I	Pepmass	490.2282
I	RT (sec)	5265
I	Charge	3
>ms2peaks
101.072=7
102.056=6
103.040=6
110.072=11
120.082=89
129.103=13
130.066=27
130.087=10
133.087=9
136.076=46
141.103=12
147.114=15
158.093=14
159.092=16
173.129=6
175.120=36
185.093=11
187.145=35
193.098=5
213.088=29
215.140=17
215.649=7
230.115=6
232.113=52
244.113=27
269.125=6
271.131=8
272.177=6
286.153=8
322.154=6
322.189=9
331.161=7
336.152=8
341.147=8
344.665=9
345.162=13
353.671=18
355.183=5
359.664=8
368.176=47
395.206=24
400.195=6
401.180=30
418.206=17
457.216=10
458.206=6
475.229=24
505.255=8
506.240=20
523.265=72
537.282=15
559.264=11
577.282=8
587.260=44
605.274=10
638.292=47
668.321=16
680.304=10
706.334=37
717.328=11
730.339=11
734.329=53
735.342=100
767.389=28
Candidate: ERDWFPDQGYR (secure, 99%)
Mods: none; Formula: C66H89N19O20; Precursor mass error: +6.6 ppm; Explained intensity: 61%; Source protein: Protein PRRC2C (PRRC2C, Q9Y520); Protein's organism: Homo sapiens
Fragment assignments:
735.342,y6
120.082,immonium F
523.265,y4
734.329,b5
368.176,y6++
638.292,y5
136.076,immonium Y
587.260,b4
706.334,a5
175.120,y1
401.180,b3
213.088,internal PD
395.206,y3
506.240,y4-NH3
159.092,immonium W
158.093,y1-NH3
559.264,a4
717.328,y6-H2O
185.093,internal PD-CO
341.147,internal PDQ
505.255,y4-H2O
359.664,y6-NH3++
286.153,b2
101.072,immonium Q
102.056,a1
269.125,b2-NH3

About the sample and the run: The sample was taken from Homo sapiens. Sample conditions: method: Q Exactive, LC-MS/MS. The proteins were cleaved with trypsin. Dissociation method: HCD.